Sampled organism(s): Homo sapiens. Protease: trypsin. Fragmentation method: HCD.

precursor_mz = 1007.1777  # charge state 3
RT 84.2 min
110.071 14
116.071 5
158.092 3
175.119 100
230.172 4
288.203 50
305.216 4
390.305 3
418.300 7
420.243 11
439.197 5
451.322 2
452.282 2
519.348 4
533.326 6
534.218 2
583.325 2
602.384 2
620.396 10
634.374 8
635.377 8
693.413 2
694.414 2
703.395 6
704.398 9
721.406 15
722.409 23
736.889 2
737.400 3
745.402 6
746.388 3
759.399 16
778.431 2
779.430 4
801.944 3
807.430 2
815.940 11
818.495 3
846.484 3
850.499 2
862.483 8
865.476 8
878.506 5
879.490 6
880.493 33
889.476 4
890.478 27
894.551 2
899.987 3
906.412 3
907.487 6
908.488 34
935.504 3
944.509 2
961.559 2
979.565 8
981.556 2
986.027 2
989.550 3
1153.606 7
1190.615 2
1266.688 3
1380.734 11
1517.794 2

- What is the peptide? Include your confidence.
  [+304.2071]-LTTPTYGDLNHLVSATM[+15.9949]SGVTTC[+47.9847]LR [85%] / anything else [15%]

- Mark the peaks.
  110.071 [immonium H] | 158.092 [y1-NH3] | 175.119 [y1] | 288.203 [y2] | 305.216 [intact tag] | 390.305 [a1] | 418.300 [b1] | 439.197 [y3] | 519.348 [b2] | 534.218 [internal-PTYGD] | 602.384 [b3-H2O] | 620.396 [b3] | 759.399 [b11++] | 807.430 [b12-NH3++] | 815.940 [b12++] | 818.495 [b5] | 865.476 [b13++] | 899.987 [b14-H2O++] | 935.504 [b15-H2O++] | 944.509 [b15++] | 981.556 [b6] | 986.027 [b16-H2O++] | 1153.606 [b8] | 1266.688 [b9] | 1380.734 [b10] | 1517.794 [b11]

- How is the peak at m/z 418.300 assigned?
  m/z: 418.300 | Ion: b1 | Description: the first residue (L), charge 1+

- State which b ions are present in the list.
  b1, b2, b3, b5, b6, b8, b9, b10, b11, b12, b13 and b15.